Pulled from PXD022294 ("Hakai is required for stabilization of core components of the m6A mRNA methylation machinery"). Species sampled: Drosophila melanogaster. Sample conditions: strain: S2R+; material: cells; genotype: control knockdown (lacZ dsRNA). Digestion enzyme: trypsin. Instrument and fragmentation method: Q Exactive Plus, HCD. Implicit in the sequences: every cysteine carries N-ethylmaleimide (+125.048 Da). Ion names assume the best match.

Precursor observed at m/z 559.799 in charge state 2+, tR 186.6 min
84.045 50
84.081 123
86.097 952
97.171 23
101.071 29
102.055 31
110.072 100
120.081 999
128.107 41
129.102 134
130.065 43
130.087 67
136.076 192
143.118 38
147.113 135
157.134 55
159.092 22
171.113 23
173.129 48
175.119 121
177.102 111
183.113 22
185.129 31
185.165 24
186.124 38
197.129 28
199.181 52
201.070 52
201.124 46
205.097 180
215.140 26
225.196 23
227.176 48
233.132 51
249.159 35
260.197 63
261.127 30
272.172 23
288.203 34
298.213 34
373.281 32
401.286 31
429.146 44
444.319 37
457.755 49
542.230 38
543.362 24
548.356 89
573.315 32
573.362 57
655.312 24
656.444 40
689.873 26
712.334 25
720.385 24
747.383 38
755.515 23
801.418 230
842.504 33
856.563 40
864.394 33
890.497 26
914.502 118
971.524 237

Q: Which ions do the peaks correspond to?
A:
147.113	y1
260.197	y2
373.281	y3
444.319	y4
573.362	y5
801.418	y6
914.502	y7
457.755	y7^2+
971.524	y8
205.097	b2
129.102	y1-H2O
130.087	y1-NH3
177.102	a2
143.118	int. GL-CO
157.134	int. AL-CO
171.113	int. GL
185.129	int. AL
199.181	int. LL-CO
227.176	int. LL
298.213	int. ALL
429.146	int. CEA
542.230	int. LCEA
84.045	imm E-H2O
84.081	imm K-NH3
86.097	imm L/I
102.055	imm E
120.081	imm F

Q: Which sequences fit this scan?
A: FGLCEALLK - 99%

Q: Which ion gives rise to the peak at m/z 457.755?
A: For m/z 457.755, the assignment is y7^2+: the last 7 residues (LCEALLK), charge 2+.